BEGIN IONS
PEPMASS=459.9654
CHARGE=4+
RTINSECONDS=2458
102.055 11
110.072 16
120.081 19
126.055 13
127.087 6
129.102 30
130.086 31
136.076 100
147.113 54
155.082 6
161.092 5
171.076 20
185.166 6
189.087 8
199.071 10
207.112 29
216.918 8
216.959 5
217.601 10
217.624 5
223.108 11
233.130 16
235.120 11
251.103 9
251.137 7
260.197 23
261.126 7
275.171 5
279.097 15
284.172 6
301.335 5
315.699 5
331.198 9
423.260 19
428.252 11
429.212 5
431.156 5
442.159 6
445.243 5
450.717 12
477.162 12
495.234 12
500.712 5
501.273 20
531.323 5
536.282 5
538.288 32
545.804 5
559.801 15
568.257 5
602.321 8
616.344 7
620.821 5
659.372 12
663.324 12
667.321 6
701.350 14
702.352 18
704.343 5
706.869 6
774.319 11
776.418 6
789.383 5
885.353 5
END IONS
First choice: VLDHAMIGPEGTDNCHK (confidence 0.90)
Molecular formula: C76H121N23O26S2; Precursor error: +1.7 ppm; Intensity explained: 23%; Cleavages seen: 6 of 16; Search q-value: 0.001; Protein: Beta-catenin-like protein 1 (Ctnnbl1, Q9CWL8); Location: 356-372; Species: Mus musculus; Observed mass: 1835.832 Da; Order not shown by the fragments: V1-A5, I7-G8, P9-E10, G11-C15
Matched peaks:
ion	m/z
Imm-E	102.06
Imm-H	110.07
y1-H2O	129.10
y1-NH3	130.09
y1	147.11
a2	185.17
y2	284.17
y9++	500.71
b5	536.28
b6	667.32
y7	774.32
y8-H2O	885.35

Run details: The specimen is from Mus musculus. Sample details: strain: C57BL/10J; extract: SDS lysate, MED FASP LysC and trypsin digest. The digesting enzyme was trypsin. The peptide ions were fragmented by HCD; the mass spectrometer was Q Exactive HF.